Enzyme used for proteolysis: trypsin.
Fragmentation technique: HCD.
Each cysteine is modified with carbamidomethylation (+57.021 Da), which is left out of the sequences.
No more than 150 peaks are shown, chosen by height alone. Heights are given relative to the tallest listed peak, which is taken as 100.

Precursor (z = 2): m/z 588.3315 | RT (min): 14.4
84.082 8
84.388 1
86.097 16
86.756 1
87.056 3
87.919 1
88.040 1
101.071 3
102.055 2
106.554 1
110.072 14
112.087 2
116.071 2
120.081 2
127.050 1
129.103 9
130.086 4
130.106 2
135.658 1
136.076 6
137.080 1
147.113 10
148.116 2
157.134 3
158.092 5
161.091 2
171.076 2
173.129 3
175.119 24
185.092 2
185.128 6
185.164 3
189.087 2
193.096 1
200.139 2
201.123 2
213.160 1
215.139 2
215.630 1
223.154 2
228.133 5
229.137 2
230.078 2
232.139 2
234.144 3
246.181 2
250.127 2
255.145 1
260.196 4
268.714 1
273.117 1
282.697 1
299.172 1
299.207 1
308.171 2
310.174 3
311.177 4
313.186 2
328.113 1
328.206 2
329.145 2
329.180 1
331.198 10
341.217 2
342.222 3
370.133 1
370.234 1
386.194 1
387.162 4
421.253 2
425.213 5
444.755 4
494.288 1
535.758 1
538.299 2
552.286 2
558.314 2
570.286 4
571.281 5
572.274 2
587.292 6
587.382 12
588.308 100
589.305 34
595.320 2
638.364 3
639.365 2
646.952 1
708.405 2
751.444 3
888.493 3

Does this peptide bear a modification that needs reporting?
No modification to report.

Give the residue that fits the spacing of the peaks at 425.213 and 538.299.
That is a gap of 113.086, so it matches leucine or isoleucine (L/I) (residue mass 113.084).

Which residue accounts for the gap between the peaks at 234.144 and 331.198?
The gap equals 97.054 and corresponds to proline (P), which has a residue mass of 97.053.

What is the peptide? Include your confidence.
STVHIGIHPSK
Certainty: 0.99

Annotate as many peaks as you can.
84.082 (Imm-K-NH3); 86.097 (Imm-L/I); 110.072 (Imm-H); 129.103 (y_1-H2O); 130.086 (y_1-NH3); 130.106 (y_1-H2O 13C); 147.113 (y_1); 148.116 (y_1 13C); 161.091 (a_2); 171.076 (b_2-H2O); 189.087 (b_2); 234.144 (y_2); 308.171 (int(HIG)); 313.186 (y_3-H2O); 331.198 (y_3); 421.253 (int(HIGI)); 425.213 (b_4); 444.755 (y_8++); 494.288 (y_9++); 538.299 (b_5); 595.320 (b_6); 638.364 (y_6); 639.365 (y_6 13C); 708.405 (b_7); 751.444 (y_7); 888.493 (y_8)

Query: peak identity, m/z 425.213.
The ion b_4 accounts for m/z 425.213: the first 4 residues (STVH), charge 1+.

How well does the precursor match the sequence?
The deviation from the calculated m/z of 588.3302 is +2.2 ppm.